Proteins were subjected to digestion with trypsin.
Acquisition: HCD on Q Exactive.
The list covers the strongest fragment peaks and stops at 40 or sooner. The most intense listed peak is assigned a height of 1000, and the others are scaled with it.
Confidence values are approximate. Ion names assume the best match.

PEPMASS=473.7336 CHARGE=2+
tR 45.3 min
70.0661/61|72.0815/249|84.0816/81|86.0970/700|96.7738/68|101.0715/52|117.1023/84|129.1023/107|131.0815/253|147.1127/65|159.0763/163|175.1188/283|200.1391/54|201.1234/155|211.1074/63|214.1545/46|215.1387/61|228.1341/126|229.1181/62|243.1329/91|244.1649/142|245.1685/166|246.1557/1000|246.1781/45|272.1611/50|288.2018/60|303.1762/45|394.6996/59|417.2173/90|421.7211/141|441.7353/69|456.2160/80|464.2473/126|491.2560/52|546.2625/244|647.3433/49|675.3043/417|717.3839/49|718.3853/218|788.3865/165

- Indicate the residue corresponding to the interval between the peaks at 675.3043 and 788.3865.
  Measured gap 113.0822 versus residue mass 113.0841: a match to leucine or isoleucine (L/I).

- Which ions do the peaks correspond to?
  {"Imm-L/I": 86.0970, "a2": 131.0815, "b2": 159.0763, "y1": 175.1188, "IE-CO internal": 215.1387, "IE internal": 243.1329, "a3": 244.1649, "y2": 246.1557, "b3": 272.1611, "y3": 303.1762, "y7 2+": 394.6996, "y4": 417.2173, "y5": 546.2625, "y6": 675.3043, "y7": 788.3865}

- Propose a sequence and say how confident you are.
  SAIEENGAR
How sure: 0.99

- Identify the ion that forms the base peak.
  At m/z 246.1557: y2, corresponding to the last 2 residues (AR), charge 1+.

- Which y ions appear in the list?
  y1, y2, y3, y4, y5, y6 and y7.